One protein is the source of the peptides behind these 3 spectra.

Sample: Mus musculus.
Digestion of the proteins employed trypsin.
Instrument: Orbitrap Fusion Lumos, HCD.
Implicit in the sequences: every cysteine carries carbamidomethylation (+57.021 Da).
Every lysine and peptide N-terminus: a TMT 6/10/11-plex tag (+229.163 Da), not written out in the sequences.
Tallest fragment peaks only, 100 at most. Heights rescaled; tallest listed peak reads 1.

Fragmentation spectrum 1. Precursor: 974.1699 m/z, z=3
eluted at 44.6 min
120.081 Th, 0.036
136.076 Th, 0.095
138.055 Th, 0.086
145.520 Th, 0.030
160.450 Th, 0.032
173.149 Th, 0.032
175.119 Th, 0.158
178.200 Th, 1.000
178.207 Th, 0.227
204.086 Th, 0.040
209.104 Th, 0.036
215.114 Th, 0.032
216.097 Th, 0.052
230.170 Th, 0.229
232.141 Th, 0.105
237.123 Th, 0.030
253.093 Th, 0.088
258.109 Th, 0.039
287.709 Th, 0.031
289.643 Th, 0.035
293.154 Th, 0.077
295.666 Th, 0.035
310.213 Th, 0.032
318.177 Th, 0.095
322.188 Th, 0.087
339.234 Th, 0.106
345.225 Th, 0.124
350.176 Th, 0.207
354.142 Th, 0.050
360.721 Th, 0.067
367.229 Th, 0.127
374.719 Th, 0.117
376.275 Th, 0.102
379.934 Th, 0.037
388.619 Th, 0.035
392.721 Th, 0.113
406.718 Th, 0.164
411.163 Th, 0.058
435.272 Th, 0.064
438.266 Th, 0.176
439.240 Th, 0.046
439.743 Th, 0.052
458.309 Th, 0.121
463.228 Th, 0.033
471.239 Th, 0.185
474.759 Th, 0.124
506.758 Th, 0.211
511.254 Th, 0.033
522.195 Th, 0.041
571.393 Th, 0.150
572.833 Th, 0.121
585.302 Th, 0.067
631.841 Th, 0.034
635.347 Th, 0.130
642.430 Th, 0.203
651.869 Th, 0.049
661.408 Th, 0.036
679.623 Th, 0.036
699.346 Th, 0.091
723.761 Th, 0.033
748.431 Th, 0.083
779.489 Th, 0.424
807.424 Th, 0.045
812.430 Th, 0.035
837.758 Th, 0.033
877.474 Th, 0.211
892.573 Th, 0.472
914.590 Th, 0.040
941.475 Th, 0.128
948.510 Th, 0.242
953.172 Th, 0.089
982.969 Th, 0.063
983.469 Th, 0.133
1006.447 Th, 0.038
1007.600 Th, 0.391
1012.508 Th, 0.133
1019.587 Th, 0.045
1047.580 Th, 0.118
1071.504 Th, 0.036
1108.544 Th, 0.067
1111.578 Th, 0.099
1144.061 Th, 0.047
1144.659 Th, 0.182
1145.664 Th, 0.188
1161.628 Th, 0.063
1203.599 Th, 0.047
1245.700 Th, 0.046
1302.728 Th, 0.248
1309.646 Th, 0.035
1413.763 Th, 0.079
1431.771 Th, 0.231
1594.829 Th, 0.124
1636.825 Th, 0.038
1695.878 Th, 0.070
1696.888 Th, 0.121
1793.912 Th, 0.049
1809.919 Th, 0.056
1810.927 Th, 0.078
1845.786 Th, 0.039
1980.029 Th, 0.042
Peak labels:
- 175.119: y1
- 232.141: y2
- 345.225: y3
- 458.309: y4
- 571.393: y5
- 642.430: y6
- 779.489: y7
- 892.573: y8
- 1007.600: y9
- 1144.659: y10
- 572.833: y10++
- 1245.700: y11
- 1302.728: y12
- 651.869: y12++
- 1431.771: y13
- 1594.829: y14
- 1695.878: y15
- 1809.919: y16
- 1980.029: y18
- 367.229: b1
- 438.266: b2
- 585.302: b3
- 293.154: b3++
- 699.346: b4
- 350.176: b4++
- 812.430: b5
- 406.718: b5++
- 941.475: b6
- 471.239: b6++
- 1012.508: b7
- 506.758: b7++
- 1111.578: b8
- 1071.504: b17++
- 215.114: y2-NH3
- 1413.763: y13-H2O
- 635.347: b4-CH4SO
- 748.431: b5-CH4SO
- 877.474: b6-CH4SO
- 948.510: b7-CH4SO
- 1047.580: b8-CH4SO
- 1161.628: b9-CH4SO
- 1309.646: b10-NH3
- 1006.447: b16-NH3++
- 339.234: a1
- 209.104: HA internal
- 216.097: NT internal
- 253.093: HD internal
- 322.188: IHA internal
- 354.142: THD internal
- 411.163: GTHD internal
- 435.272: IHAL internal
- 136.076: Y immonium
- 230.170: cleaved tag
- 1145.664: y10 M+1
- 1696.888: y15 M+1
- 1810.927: y16 M+1
Possible identities:
1. HAM[Oxidation]NLEAVNTYEGTHDIHALILGR: very strong

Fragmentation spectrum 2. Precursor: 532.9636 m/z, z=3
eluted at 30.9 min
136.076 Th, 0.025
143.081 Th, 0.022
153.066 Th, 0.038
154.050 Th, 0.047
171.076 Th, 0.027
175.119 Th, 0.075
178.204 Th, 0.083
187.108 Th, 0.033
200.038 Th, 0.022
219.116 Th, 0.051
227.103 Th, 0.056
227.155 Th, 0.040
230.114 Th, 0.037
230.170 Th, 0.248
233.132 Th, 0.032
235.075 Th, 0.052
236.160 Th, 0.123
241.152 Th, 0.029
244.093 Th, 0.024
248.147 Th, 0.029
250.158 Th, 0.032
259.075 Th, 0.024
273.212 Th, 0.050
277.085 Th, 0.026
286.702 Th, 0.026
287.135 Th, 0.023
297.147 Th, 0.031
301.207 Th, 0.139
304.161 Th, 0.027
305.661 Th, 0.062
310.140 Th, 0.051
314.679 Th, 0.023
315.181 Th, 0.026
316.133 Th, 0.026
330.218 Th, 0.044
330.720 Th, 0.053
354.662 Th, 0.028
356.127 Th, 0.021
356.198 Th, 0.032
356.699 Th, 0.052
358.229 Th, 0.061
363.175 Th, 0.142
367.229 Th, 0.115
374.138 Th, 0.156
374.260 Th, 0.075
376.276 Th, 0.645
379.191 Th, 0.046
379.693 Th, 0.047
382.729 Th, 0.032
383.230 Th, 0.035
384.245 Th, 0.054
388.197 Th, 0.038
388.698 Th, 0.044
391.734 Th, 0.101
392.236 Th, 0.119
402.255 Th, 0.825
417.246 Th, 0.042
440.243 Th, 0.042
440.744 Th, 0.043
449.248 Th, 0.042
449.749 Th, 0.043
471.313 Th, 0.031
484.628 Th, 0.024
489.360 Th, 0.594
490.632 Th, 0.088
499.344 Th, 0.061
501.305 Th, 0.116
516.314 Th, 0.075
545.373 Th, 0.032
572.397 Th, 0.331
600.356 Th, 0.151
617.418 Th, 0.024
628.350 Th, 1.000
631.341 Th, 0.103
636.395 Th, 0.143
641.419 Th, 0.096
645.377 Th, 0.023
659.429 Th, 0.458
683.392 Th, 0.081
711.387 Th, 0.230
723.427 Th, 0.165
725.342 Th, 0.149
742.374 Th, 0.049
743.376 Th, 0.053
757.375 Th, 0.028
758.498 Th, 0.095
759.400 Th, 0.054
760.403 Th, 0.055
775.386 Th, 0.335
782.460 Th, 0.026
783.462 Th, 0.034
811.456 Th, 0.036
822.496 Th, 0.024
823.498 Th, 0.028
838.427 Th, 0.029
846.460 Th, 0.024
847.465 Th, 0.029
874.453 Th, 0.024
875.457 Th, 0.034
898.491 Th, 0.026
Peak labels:
- 376.276: y1
- 489.360: y2
- 636.395: y3
- 723.427: y4
- 822.496: y5
- 301.207: b1
- 402.255: b2
- 628.350: b4
- 775.386: b5
- 874.453: b6
- 572.397: y3-CH4SO
- 659.429: y4-CH4SO
- 758.498: y5-CH4SO
- 384.245: b2-H2O
- 711.387: b5-CH4SO
- 757.375: b5-H2O
- 273.212: a1
- 374.260: a2
- 471.313: a3
- 600.356: a4
- 846.460: a6
- 187.108: VS internal
- 227.103: PE internal
- 235.075: SM[Oxidation] internal
- 259.075: EM[Oxidation]-H2O internal
- 277.085: EM[Oxidation] internal
- 356.127: PEM[Oxidation]-H2O internal
- 374.138: PEM[Oxidation] internal
- 230.170: cleaved tag
Possible identities:
1. ATPEM[Oxidation]VSM[Oxidation]LK: very strong

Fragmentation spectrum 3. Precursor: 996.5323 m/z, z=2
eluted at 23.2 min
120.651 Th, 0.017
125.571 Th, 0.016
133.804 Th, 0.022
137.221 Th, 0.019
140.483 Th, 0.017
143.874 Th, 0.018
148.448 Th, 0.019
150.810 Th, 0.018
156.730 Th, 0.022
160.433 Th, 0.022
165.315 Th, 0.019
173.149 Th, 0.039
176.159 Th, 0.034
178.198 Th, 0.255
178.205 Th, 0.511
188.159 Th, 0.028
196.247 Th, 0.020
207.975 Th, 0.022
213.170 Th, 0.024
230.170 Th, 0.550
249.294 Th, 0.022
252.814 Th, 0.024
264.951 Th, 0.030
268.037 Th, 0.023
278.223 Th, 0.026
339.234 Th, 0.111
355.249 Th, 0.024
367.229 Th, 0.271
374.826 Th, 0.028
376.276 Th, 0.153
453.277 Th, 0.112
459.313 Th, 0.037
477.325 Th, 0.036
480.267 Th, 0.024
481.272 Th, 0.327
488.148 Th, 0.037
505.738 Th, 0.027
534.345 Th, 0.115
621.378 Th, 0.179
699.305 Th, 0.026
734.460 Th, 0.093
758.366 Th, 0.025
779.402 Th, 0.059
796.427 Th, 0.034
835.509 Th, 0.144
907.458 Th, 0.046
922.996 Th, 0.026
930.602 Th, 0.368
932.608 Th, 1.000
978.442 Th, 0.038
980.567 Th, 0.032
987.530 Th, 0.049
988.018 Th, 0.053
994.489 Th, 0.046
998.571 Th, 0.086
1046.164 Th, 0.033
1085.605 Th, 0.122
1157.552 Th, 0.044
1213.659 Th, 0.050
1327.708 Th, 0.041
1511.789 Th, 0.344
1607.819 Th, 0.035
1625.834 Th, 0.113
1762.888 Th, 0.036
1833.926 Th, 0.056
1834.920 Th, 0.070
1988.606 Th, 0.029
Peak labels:
- 376.276: y1
- 477.325: y2
- 534.345: y3
- 621.378: y4
- 734.460: y5
- 835.509: y6
- 998.571: y7
- 1085.605: y8
- 1213.659: y9
- 1327.708: y10
- 1511.789: y12
- 1625.834: y13
- 367.229: b1
- 481.272: b2
- 779.402: b5
- 907.458: b6
- 994.489: b7
- 1157.552: b8
- 758.366: b12++
- 459.313: y2-H2O
- 980.567: y7-H2O
- 1607.819: y13-H2O
- 339.234: a1
- 453.277: a2
- 987.530: prec-H2O++
- 988.018: prec-NH3++
- 230.170: cleaved tag
Possible identities:
1. HNPSNQSYTLSGTK: very strong

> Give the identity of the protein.
Glutaryl-CoA dehydrogenase, mitochondrial (Gcdh, Q60759).

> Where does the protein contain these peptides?
HNPSNQSYTLSGTK (197-210), ATPEMVSMLK (362-371), HAMNLEAVNTYEGTHDIHALILGR (403-426).

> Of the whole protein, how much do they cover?
The peptides cover 48 of the 438 residues, i.e. 11%.